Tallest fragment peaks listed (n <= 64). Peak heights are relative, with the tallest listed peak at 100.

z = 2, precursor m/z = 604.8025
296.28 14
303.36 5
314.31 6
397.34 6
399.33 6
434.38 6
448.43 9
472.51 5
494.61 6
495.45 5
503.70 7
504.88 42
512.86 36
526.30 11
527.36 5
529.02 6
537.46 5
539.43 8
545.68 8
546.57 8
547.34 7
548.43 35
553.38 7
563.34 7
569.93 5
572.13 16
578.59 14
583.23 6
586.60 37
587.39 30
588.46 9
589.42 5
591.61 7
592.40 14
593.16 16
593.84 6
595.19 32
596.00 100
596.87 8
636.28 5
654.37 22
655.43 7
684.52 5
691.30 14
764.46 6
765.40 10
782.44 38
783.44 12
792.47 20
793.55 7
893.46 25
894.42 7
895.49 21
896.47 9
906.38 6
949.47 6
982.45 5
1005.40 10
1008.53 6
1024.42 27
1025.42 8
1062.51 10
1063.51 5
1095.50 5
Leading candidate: IAMTTQEMVGK
Assignment confidence: 99%
Not ruled out: none
Modifications: none | Calculated monoisotopic mass: 1207.5941 Da | Precursor mass error: -3.0 ppm | Share of listed intensity explained: 40% | Bond coverage: 10 of 10 | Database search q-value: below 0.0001 | Precursor neutral mass: 1207.590 Da | Order taken from the database: none
Peak identities: 434.38: y4, 563.34: y5, 691.30: y6, 792.47: y7, 893.46: y8, 1024.42: y9, 512.86: y9++, 1095.50: y10, 548.43: y10++, 906.38: b8, 1005.40: b9, 1062.51: b10, 539.43: y10-H2O++, 399.33: b4-H2O, 596.00: p-H2O++, 793.55: y7 iso1, 894.42: y8 iso1, 1025.42: y9 iso1, 1063.51: b10 iso1

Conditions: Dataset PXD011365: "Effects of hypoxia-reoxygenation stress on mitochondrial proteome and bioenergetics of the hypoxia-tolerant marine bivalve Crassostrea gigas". Sample from Magallana gigas. The sample: material: gill mitochondria; extract: phosphoprotein-enriched mitochondrial proteins. Proteins were digested with trypsin. Low-resolution MS/MS; allow 0.5 m/z on fragment masses.